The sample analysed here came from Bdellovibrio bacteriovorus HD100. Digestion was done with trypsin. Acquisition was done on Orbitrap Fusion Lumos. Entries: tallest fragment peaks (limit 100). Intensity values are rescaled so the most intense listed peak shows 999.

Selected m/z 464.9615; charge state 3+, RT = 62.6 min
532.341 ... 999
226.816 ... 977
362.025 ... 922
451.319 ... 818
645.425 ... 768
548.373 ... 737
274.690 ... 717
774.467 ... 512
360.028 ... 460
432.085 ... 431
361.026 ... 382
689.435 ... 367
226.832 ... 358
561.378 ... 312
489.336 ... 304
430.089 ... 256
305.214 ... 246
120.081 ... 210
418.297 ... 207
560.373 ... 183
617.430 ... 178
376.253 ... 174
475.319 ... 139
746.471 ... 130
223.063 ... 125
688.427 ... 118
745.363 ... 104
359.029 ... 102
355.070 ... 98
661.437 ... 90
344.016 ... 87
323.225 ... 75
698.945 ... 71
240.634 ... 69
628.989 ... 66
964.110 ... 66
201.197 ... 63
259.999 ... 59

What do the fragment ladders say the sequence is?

Precursor m/z 464.9615 at 3+ works out to 1391.863 Da neutral mass.

b series read N-terminus first; origin at a proton (1.007):
b1 418.297: +417.290 = L/I with the terminal +304.21
b2 475.319: +57.022 = G
b3 532.341: +57.022 = G
b4 645.425: +113.084 = L/I
b5 774.467: +129.042 = E
The gap from the last b ion to the whole peptide (MH+, less water) is 600.39, which corresponds to an unread stretch

Combined: [+304.2071]-LGGLE(600.39 Da). These steps give only the mass of each gap. Read L as L or I.

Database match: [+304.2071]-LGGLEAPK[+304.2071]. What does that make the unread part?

The gap of 600.39 is APK[+304.2071], calculated 600.392.
Its calculated mass is 1391.863 Da, and the precursor gives 1391.863.

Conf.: confident, 99%
Peaks accounted for: 274.69 (y2^2) | 305.21 (whole tag) | 418.30 (b1) | 451.32 (y1) | 475.32 (b2) | 532.34 (b3) | 548.37 (y2) | 617.43 (a4) | 645.43 (b4) | 746.47 (a5) | 774.47 (b5)